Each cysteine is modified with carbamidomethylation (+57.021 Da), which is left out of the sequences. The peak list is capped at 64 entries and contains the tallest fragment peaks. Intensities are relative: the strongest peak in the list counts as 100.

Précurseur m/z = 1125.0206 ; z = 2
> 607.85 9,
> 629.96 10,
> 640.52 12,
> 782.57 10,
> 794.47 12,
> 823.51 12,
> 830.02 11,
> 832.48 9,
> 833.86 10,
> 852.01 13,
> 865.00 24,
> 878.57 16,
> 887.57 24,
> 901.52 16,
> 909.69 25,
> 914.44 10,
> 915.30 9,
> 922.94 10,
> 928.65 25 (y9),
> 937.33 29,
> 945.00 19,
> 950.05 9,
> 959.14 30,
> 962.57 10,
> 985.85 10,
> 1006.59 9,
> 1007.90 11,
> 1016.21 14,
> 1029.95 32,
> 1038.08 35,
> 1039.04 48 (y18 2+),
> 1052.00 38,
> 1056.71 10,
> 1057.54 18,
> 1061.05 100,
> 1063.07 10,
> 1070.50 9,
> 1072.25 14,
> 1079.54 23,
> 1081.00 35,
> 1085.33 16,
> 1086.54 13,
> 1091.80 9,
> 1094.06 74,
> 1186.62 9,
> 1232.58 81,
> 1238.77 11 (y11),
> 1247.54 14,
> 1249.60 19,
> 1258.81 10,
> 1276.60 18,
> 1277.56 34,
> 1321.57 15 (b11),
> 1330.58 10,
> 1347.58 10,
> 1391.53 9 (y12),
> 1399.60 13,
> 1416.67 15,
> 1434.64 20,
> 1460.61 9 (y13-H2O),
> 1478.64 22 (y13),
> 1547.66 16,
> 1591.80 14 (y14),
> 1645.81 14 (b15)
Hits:
* ATLVCLISDFYPGAVTVAWK plus a calcium ion in place of two protons (+37.947 Da), site not determined | 40%

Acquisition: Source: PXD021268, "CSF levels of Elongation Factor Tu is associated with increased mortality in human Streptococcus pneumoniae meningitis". The sample is from Homo sapiens. The sample: material: cerebrospinal fluid; clinical group: pneumococcal meningitis; time: hospital admission, before antibiotics. Cleavage enzyme: trypsin. Acquired on LTQ Orbitrap with CID. Fragment masses are of low resolution, good to about 0.5 m/z.